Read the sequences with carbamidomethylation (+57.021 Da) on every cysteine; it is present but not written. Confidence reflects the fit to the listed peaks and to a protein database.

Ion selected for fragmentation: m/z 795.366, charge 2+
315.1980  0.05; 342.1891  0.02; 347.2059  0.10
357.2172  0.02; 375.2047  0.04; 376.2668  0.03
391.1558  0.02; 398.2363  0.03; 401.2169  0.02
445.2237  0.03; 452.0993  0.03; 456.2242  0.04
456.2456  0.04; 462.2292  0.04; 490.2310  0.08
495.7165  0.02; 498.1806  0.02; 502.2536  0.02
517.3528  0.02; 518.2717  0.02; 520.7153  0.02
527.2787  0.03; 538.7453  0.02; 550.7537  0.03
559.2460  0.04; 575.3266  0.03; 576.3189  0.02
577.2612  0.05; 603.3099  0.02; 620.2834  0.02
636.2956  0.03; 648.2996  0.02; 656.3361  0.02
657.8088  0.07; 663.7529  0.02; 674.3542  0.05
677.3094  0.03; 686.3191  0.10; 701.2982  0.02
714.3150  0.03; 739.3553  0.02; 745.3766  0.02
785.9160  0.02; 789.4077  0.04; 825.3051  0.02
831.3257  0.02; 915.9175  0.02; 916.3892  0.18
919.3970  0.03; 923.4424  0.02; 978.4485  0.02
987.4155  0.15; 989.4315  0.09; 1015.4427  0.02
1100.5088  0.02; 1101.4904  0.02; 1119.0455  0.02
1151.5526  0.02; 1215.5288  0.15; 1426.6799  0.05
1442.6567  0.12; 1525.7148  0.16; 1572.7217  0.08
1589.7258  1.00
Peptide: FAGVDLASDHDM[+15.9949]PAK
Reliability: 99%
Mods: oxidation on M12; Elemental formula: C68H104N18O24S; Calculated mass: 1588.7192 Da; Intensity explained: 65%; Bond coverage: 11 of 14; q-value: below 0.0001; Protein's organism: Caulobacter vibrioides; Neutral mass: 1588.717 Da
Fragment ions:
m/z 315.20: y3
m/z 347.21: a4
m/z 375.20: b4
m/z 398.24: y4-CH4SO
m/z 462.23: y4
m/z 490.23: b5
m/z 550.75: y10^2
m/z 559.25: y5-H2O
m/z 577.26: y5
m/z 603.31: b6
m/z 656.34: b7-H2O
m/z 657.81: y12^2
m/z 674.35: b7
m/z 677.31: y13-H2O^2
m/z 686.32: y13^2
m/z 714.32: y6
m/z 916.39: y8
m/z 987.42: y9
m/z 1100.51: y10
m/z 1215.53: y11
m/z 1442.66: y14
m/z 1589.73: precursor

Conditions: Derived from Caulobacter vibrioides NA1000. Conditions of this sample: strain: NA1000; material: whole cells. Protein cleavage by trypsin. Measurements were performed with timsTOF Pro as the instrument.